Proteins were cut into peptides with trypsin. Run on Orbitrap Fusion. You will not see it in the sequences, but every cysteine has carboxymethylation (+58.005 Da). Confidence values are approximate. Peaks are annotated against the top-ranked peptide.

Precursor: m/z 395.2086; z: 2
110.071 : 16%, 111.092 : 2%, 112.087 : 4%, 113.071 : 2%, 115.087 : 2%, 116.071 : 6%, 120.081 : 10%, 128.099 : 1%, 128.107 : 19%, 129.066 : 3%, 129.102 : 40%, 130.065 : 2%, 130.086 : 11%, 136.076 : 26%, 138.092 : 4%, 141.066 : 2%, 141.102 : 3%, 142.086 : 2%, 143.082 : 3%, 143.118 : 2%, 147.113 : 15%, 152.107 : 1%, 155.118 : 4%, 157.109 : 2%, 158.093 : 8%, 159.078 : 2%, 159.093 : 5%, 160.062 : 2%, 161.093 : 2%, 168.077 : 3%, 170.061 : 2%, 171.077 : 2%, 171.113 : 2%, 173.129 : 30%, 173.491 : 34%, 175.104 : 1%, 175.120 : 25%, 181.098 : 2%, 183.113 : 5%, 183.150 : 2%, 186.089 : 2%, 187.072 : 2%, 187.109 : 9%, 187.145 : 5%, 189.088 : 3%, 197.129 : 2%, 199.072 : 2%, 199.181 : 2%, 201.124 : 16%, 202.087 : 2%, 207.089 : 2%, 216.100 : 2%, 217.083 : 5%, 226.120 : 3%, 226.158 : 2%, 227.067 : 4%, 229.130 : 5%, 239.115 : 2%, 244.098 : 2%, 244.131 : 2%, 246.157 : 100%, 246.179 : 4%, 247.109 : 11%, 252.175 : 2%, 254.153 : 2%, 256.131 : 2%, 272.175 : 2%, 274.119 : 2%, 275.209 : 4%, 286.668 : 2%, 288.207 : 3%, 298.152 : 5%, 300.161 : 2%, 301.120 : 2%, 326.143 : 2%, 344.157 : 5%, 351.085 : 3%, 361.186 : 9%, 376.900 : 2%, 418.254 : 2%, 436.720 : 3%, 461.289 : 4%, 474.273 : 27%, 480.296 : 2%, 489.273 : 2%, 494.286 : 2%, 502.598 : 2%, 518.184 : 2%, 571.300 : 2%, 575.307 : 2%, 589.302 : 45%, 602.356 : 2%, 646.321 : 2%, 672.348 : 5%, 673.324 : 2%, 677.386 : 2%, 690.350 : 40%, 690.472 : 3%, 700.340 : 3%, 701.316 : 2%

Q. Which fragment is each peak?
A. immonium R-NH3 at 112.087; y1-H2O+ at 157.109; y1-NH3+ at 158.093; int. DA-CO at 159.078; a2+ at 173.129; y1+ at 175.120; b2-H2O+ at 183.113; int. DA at 187.072; int. TD-CO at 189.088; int. TD-H2O at 199.072; b2+ at 201.124; int. TD at 217.083; y2-NH3+ at 229.130; y2+ at 246.157; int. LDA at 300.161; y3-NH3+ at 344.157; y3+ at 361.186; y4+ at 474.273; y5+ at 589.302; y6-H2O+ at 672.348; y6-NH3+ at 673.324; y6+ at 690.350

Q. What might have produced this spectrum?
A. VTDLDAR, firm, 99%

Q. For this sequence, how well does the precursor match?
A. Calculation gives m/z 395.2087, hence an error of -0.2 ppm.

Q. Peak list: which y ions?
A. y1, y2, y3, y4, y5 and y6.

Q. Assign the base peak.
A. m/z 246.157: y2+, the last 2 residues (AR), charge 1+.